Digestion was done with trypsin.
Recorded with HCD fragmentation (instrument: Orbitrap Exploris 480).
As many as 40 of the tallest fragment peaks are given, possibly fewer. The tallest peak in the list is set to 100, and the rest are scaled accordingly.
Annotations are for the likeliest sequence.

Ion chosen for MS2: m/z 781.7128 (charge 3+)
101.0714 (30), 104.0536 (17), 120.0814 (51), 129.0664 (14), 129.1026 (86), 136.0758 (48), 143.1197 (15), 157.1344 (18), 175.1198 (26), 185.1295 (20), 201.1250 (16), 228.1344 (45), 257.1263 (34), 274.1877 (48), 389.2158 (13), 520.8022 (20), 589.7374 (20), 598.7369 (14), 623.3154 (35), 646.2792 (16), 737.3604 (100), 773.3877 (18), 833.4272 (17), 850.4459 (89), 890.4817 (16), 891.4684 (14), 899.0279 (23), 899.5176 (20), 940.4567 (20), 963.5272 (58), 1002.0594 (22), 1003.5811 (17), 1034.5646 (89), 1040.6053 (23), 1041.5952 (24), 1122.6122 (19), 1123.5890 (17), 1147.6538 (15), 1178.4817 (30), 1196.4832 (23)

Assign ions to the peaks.
175.1198 y1 +R; 274.1877 y2 +V; 389.2158 y3 +D; 623.3154 y5 +SF; 737.3604 y6 +N; 850.4459 y7 +L; 963.5272 y8 +I; 1034.5646 y9 +A; 1147.6538 y10 +I; 129.0664 b2 +AG; 257.1263 b3 +Q; 1196.4832 b11; 833.4272 y7-NH3; 101.0714 a2; 157.1344 int. IA-CO; 185.1295 int. IA; 228.1344 int. LN; 120.0814 F immonium; 136.0758 Y immonium

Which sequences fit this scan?
AGQYTDDTDQTIAILNSFDVR (0.99)

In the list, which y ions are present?
y1, y2, y3, y5, y6, y7, y8, y9 and y10.

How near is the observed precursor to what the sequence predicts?
Error +5.9 ppm vs. calculated m/z 781.7082.

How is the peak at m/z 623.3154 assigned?
The m/z 623.3154 peak is y5, meaning the last 5 residues (SFDVR), charge 1+.

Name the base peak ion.
The annotation at m/z 737.3604 is y6, which stands for the last 6 residues (NSFDVR), charge 1+.